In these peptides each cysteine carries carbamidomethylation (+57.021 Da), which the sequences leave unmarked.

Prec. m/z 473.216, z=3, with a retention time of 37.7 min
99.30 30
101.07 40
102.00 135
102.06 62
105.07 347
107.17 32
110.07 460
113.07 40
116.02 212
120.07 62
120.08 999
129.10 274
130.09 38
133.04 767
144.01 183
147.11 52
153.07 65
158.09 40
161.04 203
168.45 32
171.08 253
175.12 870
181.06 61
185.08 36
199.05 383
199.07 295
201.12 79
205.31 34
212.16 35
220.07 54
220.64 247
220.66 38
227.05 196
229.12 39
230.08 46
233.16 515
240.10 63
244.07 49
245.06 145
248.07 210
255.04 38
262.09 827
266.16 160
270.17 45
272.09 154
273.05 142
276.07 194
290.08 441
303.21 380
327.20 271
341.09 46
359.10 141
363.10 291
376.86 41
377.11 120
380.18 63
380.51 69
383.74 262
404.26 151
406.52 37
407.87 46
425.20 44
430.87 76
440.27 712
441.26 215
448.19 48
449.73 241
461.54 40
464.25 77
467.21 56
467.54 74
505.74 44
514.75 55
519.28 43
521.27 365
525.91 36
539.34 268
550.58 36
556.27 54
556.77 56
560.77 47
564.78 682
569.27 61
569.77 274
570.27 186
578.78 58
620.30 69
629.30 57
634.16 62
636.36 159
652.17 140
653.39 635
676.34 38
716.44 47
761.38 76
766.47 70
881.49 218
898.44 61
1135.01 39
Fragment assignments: 175.12 y1 | 303.21 y2 | 440.27 y3 | 220.64 y3++ | 539.34 y4 | 270.17 y4++ | 653.39 y5 | 327.20 y5++ | 766.47 y6 | 383.74 y6++ | 881.49 y7 | 521.27 y8++ | 564.78 y9++ | 376.86 y9+++ | 629.30 y10++ | 290.08 b2 | 377.11 b3 | 652.17 b5 | 158.09 y1-NH3 | 636.36 y5-NH3 | 556.27 y9-NH3++ | 620.30 y10-H2O++ | 359.10 b3-H2O | 634.16 b5-H2O | 133.04 a1 | 262.09 a2 | 467.21 prec-H2O+++ | 467.54 prec-NH3+++ | 201.12 int(DI-CO) | 220.07 int(SC-CO) | 229.12 int(DI) | 248.07 int(SC) | 266.16 int(HK) | 276.07 int(CD) | 363.10 int(SCD) | 102.06 Imm-E | 110.07 Imm-H | 556.77 y9-NH3++ iso1
Sequence: CESCDINVHKR [secure]
Modifications: only the fixed ones
Molecular formula: C55H92N20O20S2
Theoretical neutral mass: 1416.6238 Da
Matched intensity: 56%
Bond coverage: 10 of 10
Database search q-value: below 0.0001
Protein match: Protein kinase C (TRIADDRAFT_20496, B3RQ26)
Position in protein: 124-134
Residues whose order the peaks leave open: none

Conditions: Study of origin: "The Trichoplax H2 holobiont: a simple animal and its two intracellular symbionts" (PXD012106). Material from Trichoplax sp. H2 was analysed. Conditions of this sample: material: whole animals. The protease here was trypsin. The instrument was Q Exactive, and the fragmentation method was HCD.